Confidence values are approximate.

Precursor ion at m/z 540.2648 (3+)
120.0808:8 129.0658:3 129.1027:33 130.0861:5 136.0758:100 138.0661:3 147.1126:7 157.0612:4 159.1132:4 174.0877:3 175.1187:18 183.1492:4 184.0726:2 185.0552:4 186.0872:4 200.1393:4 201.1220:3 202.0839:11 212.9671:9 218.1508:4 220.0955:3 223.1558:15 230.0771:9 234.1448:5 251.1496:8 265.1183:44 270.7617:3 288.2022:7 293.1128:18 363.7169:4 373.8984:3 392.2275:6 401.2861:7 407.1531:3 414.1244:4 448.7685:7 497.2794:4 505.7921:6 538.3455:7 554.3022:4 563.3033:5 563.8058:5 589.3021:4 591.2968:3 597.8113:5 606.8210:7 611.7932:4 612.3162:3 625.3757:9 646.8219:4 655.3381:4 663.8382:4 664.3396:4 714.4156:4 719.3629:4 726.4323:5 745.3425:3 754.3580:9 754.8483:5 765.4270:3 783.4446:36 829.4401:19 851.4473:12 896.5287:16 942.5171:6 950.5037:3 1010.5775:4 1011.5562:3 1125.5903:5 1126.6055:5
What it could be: {"YENSN[Deamidated]NLGTSHLLR": "75%", "YENSNN[Deamidated]LGTSHLLR": "20%"}
Positional isomers that this scan does not fully resolve.
Precursor neutral mass: 1617.773 Da
Assignments (top candidate): 136.0758 -> imm Y | 174.0877 -> internal NS-28 | 175.1187 -> y1 | 184.0726 -> internal NS-18 | 202.0839 -> internal NS | 223.1558 -> internal HL-28 | 230.0771 -> internal N[Deamidated]N | 251.1496 -> internal HL | 265.1183 -> a2 | 288.2022 -> y2 | 293.1128 -> b2 | 363.7169 -> y6^2+ | 392.2275 -> y7^2+ | 401.2861 -> y3 | 407.1531 -> b3 | 448.7685 -> y8^2+ | 497.2794 -> y9-17^2+ | 505.7921 -> y9^2+ | 538.3455 -> y4 | 554.3022 -> y10-18^2+ | 563.3033 -> y10^2+ | 563.8058 -> y10^2+ isotope | 597.8113 -> y11-18^2+ | 606.8210 -> y11^2+ | 625.3757 -> y5 | 663.8382 -> y12^2+ | 664.3396 -> y12^2+ isotope | 719.3629 -> y13-18^2+ | 726.4323 -> y6 | 765.4270 -> y7-18 | 783.4446 -> y7 | 896.5287 -> y8 | 1010.5775 -> y9 | 1125.5903 -> y10

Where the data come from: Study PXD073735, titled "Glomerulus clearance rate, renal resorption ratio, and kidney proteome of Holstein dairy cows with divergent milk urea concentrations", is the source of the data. The sample derives from Bos taurus. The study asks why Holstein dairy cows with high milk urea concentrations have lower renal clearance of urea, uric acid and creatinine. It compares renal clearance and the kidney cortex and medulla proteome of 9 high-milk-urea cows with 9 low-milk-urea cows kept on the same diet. Cleaved with trypsin. Run on Q Exactive HF.